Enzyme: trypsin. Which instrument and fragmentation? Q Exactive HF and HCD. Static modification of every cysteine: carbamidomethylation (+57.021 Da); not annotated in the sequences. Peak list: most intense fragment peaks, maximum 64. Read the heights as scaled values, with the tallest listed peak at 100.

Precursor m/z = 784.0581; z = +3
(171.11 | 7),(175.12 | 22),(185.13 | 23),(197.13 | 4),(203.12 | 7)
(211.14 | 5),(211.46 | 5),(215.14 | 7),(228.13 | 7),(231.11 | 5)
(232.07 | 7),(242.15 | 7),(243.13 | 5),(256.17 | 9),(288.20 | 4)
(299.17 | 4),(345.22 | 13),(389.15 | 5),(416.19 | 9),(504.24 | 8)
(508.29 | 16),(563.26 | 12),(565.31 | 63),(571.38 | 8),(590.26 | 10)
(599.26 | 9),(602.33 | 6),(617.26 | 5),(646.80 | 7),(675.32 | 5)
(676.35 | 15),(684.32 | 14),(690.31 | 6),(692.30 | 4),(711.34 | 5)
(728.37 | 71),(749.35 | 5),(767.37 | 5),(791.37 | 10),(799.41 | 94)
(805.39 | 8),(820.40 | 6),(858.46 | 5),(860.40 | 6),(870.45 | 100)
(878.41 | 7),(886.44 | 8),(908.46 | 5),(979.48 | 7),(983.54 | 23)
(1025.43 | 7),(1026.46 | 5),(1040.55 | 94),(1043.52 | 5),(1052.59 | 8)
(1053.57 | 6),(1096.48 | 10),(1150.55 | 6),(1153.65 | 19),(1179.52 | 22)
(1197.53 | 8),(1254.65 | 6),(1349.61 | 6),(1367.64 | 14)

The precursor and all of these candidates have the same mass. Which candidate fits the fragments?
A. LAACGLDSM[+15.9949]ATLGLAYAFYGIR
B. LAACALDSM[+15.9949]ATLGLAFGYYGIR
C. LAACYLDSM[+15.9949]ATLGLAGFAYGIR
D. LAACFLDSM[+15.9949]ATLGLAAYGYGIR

Pick D, LAACFLDSM[+15.9949]ATLGLAAYGYGIR.

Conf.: firm, 99%
Assignments: 175.12 y1 | 288.20 y2 | 345.22 y3 | 508.29 y4 | 565.31 y5 | 728.37 y6 | 799.41 y7 | 870.45 y8 | 983.54 y9 | 1040.55 y10 | 1153.65 y11 | 185.13 b2 | 256.17 b3 | 416.19 b4 | 563.26 b5 | 676.35 b6 | 791.37 b7 | 878.41 b8 | 1025.43 b9 | 1096.48 b10 | 1197.53 b11 | 1367.64 b13 | 711.34 y6-NH3 | 860.40 b8-H2O | 1179.52 b11-H2O | 1349.61 b13-H2O | 171.11 LG internal | 197.13 TL-H2O internal | 215.14 TL internal | 232.07 AC internal | 242.15 GLA internal